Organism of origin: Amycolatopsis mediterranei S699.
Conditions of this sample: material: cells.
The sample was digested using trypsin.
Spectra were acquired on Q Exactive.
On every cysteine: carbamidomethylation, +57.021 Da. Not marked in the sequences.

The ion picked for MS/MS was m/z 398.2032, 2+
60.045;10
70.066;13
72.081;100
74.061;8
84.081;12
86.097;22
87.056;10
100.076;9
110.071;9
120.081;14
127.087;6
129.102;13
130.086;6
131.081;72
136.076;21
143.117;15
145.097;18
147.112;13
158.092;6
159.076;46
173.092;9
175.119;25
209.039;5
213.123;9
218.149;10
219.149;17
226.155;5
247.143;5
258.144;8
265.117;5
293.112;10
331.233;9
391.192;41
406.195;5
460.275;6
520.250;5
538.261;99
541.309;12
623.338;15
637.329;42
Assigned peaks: 175.119 [y1], 391.192 [y3], 538.261 [y4], 637.329 [y5], 159.076 [b2], 258.144 [b3], 158.092 [y1-NH3], 520.250 [y4-H2O], 60.045 [a1], 131.081 [a2], 219.149 [internal VF-CO], 247.143 [internal VF], 72.081 [immonium V], 120.081 [immonium F]
Sequence: SAVFSER
Match probability: 0.99
Formula: C34H54N10O12
Intensity explained: 64%
Cleavages seen: 4 of 6
Precursor neutral mass: 794.392 Da